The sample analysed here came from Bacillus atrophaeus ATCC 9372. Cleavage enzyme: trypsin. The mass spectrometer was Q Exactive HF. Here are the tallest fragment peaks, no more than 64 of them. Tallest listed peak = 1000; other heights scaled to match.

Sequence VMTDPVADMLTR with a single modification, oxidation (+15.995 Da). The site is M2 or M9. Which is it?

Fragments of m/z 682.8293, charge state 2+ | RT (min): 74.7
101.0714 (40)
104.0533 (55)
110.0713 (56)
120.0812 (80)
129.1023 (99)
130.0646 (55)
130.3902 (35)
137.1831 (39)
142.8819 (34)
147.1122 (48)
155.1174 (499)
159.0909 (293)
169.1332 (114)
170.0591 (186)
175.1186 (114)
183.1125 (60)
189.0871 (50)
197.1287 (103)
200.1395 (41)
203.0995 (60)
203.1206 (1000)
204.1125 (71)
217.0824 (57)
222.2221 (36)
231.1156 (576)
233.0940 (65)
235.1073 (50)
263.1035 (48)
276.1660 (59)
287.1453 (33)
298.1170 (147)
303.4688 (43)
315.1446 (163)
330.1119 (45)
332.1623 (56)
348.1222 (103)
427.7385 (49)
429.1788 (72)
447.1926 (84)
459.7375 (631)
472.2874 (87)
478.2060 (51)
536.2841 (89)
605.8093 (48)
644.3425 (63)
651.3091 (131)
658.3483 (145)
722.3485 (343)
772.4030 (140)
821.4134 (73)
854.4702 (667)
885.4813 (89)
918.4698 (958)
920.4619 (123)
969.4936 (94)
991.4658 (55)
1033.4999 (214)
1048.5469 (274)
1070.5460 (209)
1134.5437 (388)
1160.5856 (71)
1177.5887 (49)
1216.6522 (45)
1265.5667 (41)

Looking at b_2 at 231.1156, y_8++ at 459.7375 and y_8 at 918.4698, the match is with M9, not with M2. Assigned site M9: VMTDPVADM[+15.9949]LTR.

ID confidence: 0.99
Peaks accounted for: 104.0533 = Imm-M, 169.1332 = internal-PV-CO, 175.1186 = y_1, 189.0871 = internal-TD-CO, 197.1287 = internal-PV, 203.1206 = a_2, 217.0824 = internal-TD, 231.1156 = b_2, 233.0940 = internal-MT, 276.1660 = y_2, 330.1119 = internal-MTD-H2O, 332.1623 = b_3, 348.1222 = internal-MTD, 427.7385 = y_8-CH4SO++, 429.1788 = b_4-H2O, 447.1926 = b_4, 459.7375 = y_8++, 472.2874 = y_4-CH4SO, 536.2841 = y_4, 651.3091 = y_5, 658.3483 = y_6-CH4SO, 722.3485 = y_6, 821.4134 = y_7, 854.4702 = y_8-CH4SO, 918.4698 = y_8, 969.4936 = y_9-CH4SO, 1033.4999 = y_9, 1070.5460 = y_10-CH4SO, 1134.5437 = y_10
Apparently also in the isolation window: WQYIQNLNQR/2 at m/z 681.85, with 315.1446 = b_2, 478.2060 = b_3, 644.3425 = y_5, 772.4030 = y_6, 1048.5469 = y_8